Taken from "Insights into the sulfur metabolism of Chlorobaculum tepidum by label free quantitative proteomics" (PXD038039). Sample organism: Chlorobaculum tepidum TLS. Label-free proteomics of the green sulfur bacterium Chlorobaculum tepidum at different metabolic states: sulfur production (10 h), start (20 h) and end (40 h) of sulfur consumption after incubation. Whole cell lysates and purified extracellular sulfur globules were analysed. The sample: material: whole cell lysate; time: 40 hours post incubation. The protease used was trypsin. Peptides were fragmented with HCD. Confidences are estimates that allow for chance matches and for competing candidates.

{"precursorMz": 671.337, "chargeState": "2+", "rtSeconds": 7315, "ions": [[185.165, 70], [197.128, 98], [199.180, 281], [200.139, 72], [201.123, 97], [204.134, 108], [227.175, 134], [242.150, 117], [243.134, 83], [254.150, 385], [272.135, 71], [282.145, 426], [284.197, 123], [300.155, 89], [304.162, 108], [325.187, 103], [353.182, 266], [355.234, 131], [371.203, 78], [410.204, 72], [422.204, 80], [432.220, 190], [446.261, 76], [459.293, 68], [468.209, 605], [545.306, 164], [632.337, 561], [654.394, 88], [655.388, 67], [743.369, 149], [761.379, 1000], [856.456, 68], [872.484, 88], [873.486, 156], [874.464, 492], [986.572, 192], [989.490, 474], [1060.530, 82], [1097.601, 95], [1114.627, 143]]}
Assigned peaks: {"y2": 304.162, "y3": 432.220, "y4": 545.306, "y5": 632.337, "y6": 761.379, "y7": 874.464, "y8": 989.490, "y9": 1060.530, "b3": 282.145, "b4": 353.182, "b5": 468.209, "y6-18": 743.369, "y7-18": 856.456, "a3": 254.150, "a4": 325.187, "int SL": 201.123, "int LQ": 242.150, "int IE": 243.134, "int IAD": 300.155}
Possible identities:
#1 [Gln->pyro-Glu]-QGIADIESLQER, 0.99
Modifications: cyclisation to pyroglutamate on the N-terminus; Calculated monoisotopic mass: 1340.6572 Da; Organism: Chlorobaculum tepidum; Measured neutral mass: 1340.659 Da